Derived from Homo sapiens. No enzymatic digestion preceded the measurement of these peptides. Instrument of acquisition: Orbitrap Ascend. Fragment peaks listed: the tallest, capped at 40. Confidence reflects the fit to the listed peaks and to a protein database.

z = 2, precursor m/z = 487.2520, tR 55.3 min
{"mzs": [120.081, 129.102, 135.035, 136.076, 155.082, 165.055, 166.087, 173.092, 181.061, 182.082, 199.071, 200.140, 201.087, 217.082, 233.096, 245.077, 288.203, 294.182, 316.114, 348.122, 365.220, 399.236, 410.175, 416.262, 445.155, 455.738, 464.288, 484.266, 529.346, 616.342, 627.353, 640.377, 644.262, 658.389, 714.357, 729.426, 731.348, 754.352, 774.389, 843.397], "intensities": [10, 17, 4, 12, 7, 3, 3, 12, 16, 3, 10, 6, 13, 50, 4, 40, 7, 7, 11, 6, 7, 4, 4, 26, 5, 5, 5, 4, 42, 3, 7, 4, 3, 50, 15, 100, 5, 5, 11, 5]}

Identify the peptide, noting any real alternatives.
DEAELQRL
Certainty: 85%
Close rivals: DEAELVRAA, 15%
Different peptides fit this precursor.

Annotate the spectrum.
729.426 → y6
217.082 → a2
658.389 → y5
529.346 → y4
245.077 → b2
416.262 → y3
316.114 → b3
288.203 → y2
365.220 → y6^2
445.155 → b4
640.377 → y5-H2O
399.236 → y3-NH3
Probable second peptide in the scan: AEM(ox)YVAKF (2+), giving y1 166.087, b2 201.087, y2 294.182, b3 348.122, y4 464.288, y5 627.353, y6 774.389